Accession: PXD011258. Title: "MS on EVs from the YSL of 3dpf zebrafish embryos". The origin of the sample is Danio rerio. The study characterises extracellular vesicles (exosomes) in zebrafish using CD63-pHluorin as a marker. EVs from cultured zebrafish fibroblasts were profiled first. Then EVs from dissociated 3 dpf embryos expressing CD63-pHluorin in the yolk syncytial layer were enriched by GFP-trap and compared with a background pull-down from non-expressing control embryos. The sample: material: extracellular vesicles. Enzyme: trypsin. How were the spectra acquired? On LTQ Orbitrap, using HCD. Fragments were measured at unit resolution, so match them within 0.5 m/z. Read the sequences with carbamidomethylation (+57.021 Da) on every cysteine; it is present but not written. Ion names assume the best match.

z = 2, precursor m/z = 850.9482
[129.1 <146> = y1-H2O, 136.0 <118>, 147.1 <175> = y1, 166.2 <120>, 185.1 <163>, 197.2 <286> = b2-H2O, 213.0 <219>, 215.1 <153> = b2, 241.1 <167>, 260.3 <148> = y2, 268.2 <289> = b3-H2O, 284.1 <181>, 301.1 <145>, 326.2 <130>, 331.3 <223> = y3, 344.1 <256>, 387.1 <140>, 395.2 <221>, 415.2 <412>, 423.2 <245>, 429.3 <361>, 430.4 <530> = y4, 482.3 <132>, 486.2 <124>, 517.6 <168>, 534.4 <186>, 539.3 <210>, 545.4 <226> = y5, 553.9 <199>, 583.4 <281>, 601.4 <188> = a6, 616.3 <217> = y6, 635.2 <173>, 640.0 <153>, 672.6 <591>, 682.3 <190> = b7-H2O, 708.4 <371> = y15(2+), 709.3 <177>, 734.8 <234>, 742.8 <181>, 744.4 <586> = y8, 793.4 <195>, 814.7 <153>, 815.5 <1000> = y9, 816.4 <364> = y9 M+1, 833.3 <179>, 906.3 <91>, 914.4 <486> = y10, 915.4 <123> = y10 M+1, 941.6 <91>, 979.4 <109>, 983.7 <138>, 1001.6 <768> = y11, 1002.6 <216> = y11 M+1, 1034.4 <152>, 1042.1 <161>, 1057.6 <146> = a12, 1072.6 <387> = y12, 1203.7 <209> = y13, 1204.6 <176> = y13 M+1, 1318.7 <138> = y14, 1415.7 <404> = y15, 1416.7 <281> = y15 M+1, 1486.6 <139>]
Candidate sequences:
1) ITAPDMASVAGAAN[+0.9840]VAIK - 0.99
Intensity explained: 54%
Bond coverage: 15 of 17
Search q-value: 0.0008
Measured neutral mass: 1699.882 Da